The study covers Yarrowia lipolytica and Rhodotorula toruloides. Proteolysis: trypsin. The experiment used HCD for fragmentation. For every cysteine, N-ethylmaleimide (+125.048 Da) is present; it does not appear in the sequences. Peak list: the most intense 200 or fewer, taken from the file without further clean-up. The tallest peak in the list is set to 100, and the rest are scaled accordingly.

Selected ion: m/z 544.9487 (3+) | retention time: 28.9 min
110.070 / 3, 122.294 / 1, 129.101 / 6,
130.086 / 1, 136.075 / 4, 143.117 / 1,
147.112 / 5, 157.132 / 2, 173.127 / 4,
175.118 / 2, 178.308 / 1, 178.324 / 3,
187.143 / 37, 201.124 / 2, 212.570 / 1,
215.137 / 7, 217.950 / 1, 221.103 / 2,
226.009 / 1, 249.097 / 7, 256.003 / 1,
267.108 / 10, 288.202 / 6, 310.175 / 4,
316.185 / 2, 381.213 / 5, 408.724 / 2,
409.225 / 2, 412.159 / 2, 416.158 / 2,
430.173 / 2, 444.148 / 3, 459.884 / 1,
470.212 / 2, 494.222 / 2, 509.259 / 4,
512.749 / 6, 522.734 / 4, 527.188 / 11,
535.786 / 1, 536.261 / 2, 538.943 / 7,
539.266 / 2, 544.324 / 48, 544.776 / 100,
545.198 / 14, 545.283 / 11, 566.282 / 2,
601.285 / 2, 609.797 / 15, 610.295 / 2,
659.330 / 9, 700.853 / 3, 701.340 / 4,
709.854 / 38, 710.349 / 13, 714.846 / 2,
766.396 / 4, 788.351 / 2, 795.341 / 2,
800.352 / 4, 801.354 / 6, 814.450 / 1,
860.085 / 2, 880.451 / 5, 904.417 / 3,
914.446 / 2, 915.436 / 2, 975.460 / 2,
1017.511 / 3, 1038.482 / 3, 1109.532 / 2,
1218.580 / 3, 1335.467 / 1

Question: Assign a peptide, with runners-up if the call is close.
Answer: TLTVSNHNQSAVAYK, probability 99%

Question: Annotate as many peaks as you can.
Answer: [(110.07, "imm(H)"), (129.10, "y1-H2O"), (130.09, "y1-NH3"), (136.08, "imm(Y)"), (147.11, "y1"), (173.13, "int. TV-CO"), (187.14, "a2"), (201.12, "int. TV"), (215.14, "b2"), (310.18, "y2"), (316.19, "b3"), (381.21, "y3"), (509.26, "y9++"), (538.94, "precursor-H2O+++"), (566.28, "y10++"), (601.29, "y11-NH3++"), (609.80, "y11++"), (610.30, "y11++ M+1"), (659.33, "y12++"), (700.85, "y13-H2O++"), (701.34, "y13-NH3++"), (709.85, "y13++"), (710.35, "y13++ M+1"), (880.45, "y8"), (1017.51, "y9"), (1218.58, "y11")]

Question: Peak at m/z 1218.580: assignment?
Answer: The identity of the m/z 1218.580 peak is y11: the last 11 residues (SNHNQSAVAYK), charge 1+.

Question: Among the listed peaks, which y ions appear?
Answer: y1, y2, y3, y8, y9, y10, y11, y12 and y13.